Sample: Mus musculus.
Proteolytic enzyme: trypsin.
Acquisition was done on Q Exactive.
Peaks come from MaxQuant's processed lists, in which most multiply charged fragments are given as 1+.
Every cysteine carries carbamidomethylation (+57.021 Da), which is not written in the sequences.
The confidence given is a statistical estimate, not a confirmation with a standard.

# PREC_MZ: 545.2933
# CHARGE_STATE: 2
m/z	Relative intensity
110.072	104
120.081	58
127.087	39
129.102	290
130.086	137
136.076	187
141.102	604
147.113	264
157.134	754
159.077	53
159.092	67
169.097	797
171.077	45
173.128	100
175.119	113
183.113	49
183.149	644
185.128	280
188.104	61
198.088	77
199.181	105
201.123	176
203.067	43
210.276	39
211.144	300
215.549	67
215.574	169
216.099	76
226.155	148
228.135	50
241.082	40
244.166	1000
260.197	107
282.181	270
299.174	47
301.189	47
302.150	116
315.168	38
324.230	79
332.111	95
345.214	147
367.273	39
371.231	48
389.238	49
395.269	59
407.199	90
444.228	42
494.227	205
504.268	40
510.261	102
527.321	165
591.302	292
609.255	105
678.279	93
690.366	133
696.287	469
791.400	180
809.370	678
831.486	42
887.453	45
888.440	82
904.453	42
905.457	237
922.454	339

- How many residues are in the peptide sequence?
  The peptide has 10 residues.

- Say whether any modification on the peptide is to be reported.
  No modifications to list.

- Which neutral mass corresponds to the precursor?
  Computed: 1088.572 Da. Method: (m/z − 1.00728) × 2.

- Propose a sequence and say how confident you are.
  ALNTVSDELK [almost certain]

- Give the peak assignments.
  129.10 = y1-H2O | 130.09 = y1-NH3 | 147.11 = y1 | 157.13 = a2 | 185.13 = b2 | 260.20 = y2 | 299.17 = b3 | 315.17 = int NTV | 332.11 = int SDE | 371.23 = y3-H2O | 389.24 = y3 | 444.23 = y8-H2O 2+ | 504.27 = y4 | 591.30 = y5 | 690.37 = y6 | 887.45 = y8-H2O | 888.44 = y8-NH3 | 905.46 = y8